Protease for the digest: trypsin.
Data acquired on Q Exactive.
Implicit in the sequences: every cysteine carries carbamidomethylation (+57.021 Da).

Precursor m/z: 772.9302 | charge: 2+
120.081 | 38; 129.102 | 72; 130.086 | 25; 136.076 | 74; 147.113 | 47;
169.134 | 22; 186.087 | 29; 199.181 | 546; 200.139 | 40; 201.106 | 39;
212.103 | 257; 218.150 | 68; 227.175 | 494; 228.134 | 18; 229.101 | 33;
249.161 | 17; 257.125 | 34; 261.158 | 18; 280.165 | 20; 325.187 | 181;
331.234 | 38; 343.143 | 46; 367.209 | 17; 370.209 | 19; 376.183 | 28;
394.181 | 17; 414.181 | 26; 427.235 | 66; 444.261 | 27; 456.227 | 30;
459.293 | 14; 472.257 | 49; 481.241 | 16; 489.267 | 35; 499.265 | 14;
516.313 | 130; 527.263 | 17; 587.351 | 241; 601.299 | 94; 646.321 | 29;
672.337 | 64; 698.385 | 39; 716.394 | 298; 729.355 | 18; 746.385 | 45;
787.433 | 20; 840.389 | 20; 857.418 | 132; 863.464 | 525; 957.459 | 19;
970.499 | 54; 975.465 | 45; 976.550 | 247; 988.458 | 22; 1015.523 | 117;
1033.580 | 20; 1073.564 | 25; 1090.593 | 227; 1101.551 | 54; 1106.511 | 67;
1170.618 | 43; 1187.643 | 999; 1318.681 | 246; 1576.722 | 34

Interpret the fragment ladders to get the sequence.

Precursor m/z 772.9302 at 2+ works out to 1543.846 Da neutral mass.

Here is the y series, read from the C-terminus and starting from water plus a proton (19.018):
y1 147.113: +128.095 = K
y2 218.150: +71.037 = A
y3 331.234: +113.084 = L/I
y4 459.293: +128.059 = Q
y5 516.313: +57.020 = G
y6 587.351: +71.038 = A
y7 716.394: +129.043 = E
y8 863.464: +147.070 = F
y9 976.550: +113.086 = L/I
y10 1090.593: +114.043 = N
y11 1187.643: +97.050 = P
y12 1318.681: +131.038 = M
Step from the final y ion to the whole peptide (MH+): 226.17 = a gap consistent with L/I + L/I

What the steps support is [226.17]MPNLFEAGQLAK; they leave the rest open. Leu and Ile weigh the same, so both are written L.

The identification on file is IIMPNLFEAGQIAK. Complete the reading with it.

The gap of 226.17 is II, calculated 226.168.
Whole peptide: calculated 1543.843 Da, measured 1543.846.

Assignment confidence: 99%
Fragment matches: {"1187.643": "y11", "199.181": "a2", "863.464": "y8", "227.175": "b2", "716.394": "y7", "212.103": "internal PN", "976.550": "y9", "1318.681": "y12", "587.351": "y6", "1090.593": "y10", "325.187": "internal PNL", "516.313": "y5", "601.299": "internal PNLFE", "129.102": "y1-H2O", "218.150": "y2", "672.337": "internal PNLFEA", "472.257": "internal PNLF", "147.113": "y1", "343.143": "internal MPN", "1170.618": "y11-NH3", "200.139": "y2-H2O", "201.106": "internal MP-CO", "698.385": "y7-H2O", "331.234": "y3", "120.081": "F immonium", "257.125": "internal AGQ", "229.101": "internal MP", "456.227": "internal IMPN", "186.087": "internal GQ", "130.086": "y1-NH3", "1073.564": "y10-NH3", "370.209": "internal AGQI", "261.158": "internal LF", "228.134": "internal NL", "459.293": "y4"}